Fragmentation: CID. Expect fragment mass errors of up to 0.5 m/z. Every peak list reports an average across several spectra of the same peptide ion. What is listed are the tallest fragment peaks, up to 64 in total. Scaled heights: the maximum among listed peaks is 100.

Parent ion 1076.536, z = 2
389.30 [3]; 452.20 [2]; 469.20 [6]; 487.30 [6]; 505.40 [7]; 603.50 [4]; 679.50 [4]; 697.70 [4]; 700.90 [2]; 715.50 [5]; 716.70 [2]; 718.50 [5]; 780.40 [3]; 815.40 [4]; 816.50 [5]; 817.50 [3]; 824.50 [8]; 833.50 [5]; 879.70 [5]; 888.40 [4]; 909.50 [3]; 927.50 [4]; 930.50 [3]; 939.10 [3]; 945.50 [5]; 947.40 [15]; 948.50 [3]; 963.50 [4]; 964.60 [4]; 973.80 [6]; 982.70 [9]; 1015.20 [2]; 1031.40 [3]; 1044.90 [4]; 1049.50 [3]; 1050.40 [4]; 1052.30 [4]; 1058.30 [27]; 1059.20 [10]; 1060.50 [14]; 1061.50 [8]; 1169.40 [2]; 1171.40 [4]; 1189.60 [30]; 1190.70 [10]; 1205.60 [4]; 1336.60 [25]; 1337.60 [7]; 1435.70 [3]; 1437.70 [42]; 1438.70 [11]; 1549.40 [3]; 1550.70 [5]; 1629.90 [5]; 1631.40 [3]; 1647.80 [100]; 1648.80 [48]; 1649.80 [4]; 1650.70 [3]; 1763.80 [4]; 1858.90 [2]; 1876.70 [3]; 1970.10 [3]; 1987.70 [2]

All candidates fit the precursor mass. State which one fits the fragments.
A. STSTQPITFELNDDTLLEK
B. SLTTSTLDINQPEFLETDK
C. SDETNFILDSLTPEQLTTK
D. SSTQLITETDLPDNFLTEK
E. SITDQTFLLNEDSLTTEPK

(A)

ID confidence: 0.99
Fragment ions:
y3+: 389.30
y5+: 603.50
y6+: 718.50
y7+: 833.50
y8+: 947.40
y9+: 1060.50
y10+: 1189.60
y11+: 1336.60
y12+: 1437.70
y13+: 1550.70
y14+: 1647.80
y14++: 824.50
y15++: 888.40
y16++: 939.10
y17++: 982.70
b5+: 505.40
b7+: 715.50
b9+: 963.50
b11+: 1205.60
b16+: 1763.80
y14-H2O+: 1629.90
b5-H2O+: 487.30
b9-H2O+: 945.50
y8+ iso1: 948.50
y9+ iso1: 1061.50
y10+ iso1: 1190.70
y11+ iso1: 1337.60
y12+ iso1: 1438.70
y14+ iso1: 1648.80